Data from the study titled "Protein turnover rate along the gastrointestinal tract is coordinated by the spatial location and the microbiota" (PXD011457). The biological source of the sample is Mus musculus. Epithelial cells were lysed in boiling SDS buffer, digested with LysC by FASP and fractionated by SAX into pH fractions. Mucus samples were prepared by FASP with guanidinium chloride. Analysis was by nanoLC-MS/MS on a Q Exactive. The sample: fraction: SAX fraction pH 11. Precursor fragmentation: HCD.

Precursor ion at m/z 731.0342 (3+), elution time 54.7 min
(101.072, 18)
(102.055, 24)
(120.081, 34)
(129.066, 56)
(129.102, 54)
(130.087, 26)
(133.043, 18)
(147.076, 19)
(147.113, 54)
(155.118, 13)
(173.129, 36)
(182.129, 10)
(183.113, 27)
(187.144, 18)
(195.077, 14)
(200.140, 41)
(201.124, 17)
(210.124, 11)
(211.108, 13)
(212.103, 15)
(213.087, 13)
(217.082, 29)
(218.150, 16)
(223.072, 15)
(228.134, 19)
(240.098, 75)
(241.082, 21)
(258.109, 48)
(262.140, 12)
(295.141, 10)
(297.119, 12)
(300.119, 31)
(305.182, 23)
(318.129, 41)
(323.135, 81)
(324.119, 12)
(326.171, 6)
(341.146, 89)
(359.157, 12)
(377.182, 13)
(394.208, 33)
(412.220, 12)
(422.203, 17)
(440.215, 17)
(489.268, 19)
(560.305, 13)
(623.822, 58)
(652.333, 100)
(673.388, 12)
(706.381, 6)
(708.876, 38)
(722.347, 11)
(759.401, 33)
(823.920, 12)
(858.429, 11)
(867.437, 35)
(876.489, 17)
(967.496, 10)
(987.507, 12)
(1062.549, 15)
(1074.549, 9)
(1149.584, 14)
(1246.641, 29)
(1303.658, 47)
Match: EQTVSETLGPSGEAVRSSASAK
Confidence: 0.99
Formula: C89H151N27O37
Calculated mass: 2190.0764 Da
Error: +2.0 ppm
Matched intensity: 63%
Cleavages seen: 15 of 21
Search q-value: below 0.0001
Taxon: Mus musculus
Order taken from the database: E1-Q2, G12-E13, A14-V15, R16-A19
Labelled peaks: imm. Q 101.07 | a1+ 102.06 | y1-H2O+ 129.10 | y1-NH3+ 130.09 | y1+ 147.11 | y2-H2O+ 200.14 | y2-NH3+ 201.12 | int(SE) 217.08 | y2+ 218.15 | b2-H2O+ 240.10 | b2-NH3+ 241.08 | b2+ 258.11 | int(SET-H2O) 300.12 | y3+ 305.18 | int(SET) 318.13 | b3-H2O+ 341.15 | b3+ 359.16 | b4-H2O+ 440.22 | y13++ 623.82 | y14++ 652.33 | y7+ 706.38 | y15++ 708.88 | y16++ 759.40 | y17++ 823.92 | y18-H2O++ 858.43 | y18++ 867.44 | y9+ 876.49 | y20++ 967.50 | y11+ 1062.55 | y12+ 1149.58 | y13+ 1246.64 | y14+ 1303.66